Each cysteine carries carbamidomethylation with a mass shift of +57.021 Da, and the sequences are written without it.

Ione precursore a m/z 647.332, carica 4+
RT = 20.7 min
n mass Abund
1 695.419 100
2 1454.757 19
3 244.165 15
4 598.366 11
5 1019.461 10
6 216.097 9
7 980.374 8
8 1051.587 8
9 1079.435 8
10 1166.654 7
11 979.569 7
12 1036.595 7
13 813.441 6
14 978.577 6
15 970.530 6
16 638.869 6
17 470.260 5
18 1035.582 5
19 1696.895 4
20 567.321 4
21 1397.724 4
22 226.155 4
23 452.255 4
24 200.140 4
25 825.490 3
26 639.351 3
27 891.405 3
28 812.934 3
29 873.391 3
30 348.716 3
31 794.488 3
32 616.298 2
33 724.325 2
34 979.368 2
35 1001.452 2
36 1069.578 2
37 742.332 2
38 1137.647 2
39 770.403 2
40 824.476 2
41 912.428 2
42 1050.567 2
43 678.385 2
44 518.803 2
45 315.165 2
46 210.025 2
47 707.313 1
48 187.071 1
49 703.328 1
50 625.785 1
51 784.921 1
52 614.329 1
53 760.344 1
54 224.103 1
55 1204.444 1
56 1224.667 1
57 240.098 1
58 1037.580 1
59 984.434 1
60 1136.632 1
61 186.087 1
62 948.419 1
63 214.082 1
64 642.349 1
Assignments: 244.165 is y2, 598.366 is y5, 695.419 is y6, 794.488 is y7, 978.577 is y9, 1035.582 is y10, 1136.632 is y11, 1397.724 is y14, 1454.757 is y15, 812.934 is y17++, 200.140 is b2, 616.298 is b6, 703.328 is b7, 891.405 is b9, 1019.461 is b11, 226.155 is y2-H2O, 678.385 is y6-NH3, 873.391 is b9-H2O, 1001.452 is b11-H2O, 187.071 is int(EG), 315.165 is int(GLGS)
Assignment: AKTEGESSTAGLGSSSTGPSVPPTRPK
Estimated confidence: secure
Share of listed intensity explained: 59% | Backbone bonds with an ion: 15 of 26 | Observed mass: 2585.299 Da | Residues the ladder does not order: A1-K2, T3-E6, S8-T9, P19-S20, P23-R25, P26-K27

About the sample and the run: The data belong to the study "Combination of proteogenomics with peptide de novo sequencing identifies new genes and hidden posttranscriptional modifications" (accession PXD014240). Sampled organism(s): Sordaria macrospora. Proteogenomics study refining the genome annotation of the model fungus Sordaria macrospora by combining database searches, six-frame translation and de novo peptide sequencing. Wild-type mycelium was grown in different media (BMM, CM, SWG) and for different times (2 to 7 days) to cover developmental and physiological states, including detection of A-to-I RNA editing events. Recorded for this sample: strain: R19027 (wild type); genotype: wild type; genome: PRJNA391581; material: mycelium; time: 7 days; medium: BMM liquid medium; method: trypsin digestion, pH 8. Peptides were produced with trypsin as the protease.